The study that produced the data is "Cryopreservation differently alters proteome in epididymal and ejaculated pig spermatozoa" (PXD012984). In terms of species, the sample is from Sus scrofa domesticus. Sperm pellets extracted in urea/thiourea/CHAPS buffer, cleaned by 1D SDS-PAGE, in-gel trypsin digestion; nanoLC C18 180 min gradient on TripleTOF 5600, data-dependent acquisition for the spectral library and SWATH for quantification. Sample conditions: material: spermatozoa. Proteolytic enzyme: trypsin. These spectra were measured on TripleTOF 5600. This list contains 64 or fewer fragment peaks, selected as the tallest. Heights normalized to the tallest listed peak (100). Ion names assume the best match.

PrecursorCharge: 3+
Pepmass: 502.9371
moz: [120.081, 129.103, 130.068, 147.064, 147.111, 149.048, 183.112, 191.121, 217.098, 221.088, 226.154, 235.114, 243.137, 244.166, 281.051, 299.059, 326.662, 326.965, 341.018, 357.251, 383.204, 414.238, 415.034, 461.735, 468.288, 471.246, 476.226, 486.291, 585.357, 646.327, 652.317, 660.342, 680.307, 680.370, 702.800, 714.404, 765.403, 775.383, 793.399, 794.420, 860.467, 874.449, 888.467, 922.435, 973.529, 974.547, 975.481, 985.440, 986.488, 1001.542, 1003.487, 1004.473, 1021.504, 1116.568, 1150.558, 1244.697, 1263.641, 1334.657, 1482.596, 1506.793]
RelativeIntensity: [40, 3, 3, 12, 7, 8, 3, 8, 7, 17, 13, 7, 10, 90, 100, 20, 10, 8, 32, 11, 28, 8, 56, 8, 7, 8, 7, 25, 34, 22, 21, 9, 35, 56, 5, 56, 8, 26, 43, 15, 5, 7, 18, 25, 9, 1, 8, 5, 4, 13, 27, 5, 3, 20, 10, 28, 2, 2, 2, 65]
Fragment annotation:
* 147.111 = y1 +K
* 244.166 = y2 +P
* 357.251 = y3 +I
* 486.291 = y4 +E
* 585.357 = y5 +V
* 714.404 = y6 +E
* 974.547 = y8 +FL
* 1244.697 = y11 +GRG
* 680.370 = y12^2 +D
* 476.226 = b4
* 680.307 = b6 +GF
* 793.399 = b7 +L
* 922.435 = b8 +E
* 1021.504 = b9 +V
* 1150.558 = b10 +E
* 1263.641 = b11 +I
* 129.103 = y1-H2O
* 226.154 = y2-H2O
* 468.288 = y4-H2O
* 775.383 = b7-H2O
* 1003.487 = b9-H2O
* 1004.473 = b9-NH3
* 652.317 = a6
* 765.403 = a7
* 1506.793 = parent
* 471.246 = internal LEVE
* 120.081 = Imm-F
Call: FDGRGFLEVEIPK
Est. probability: 99%
Modifications: none | Precursor error: +1.1 ppm | Neutral mass: 1505.789 Da | Residues the ladder does not order: G3-R4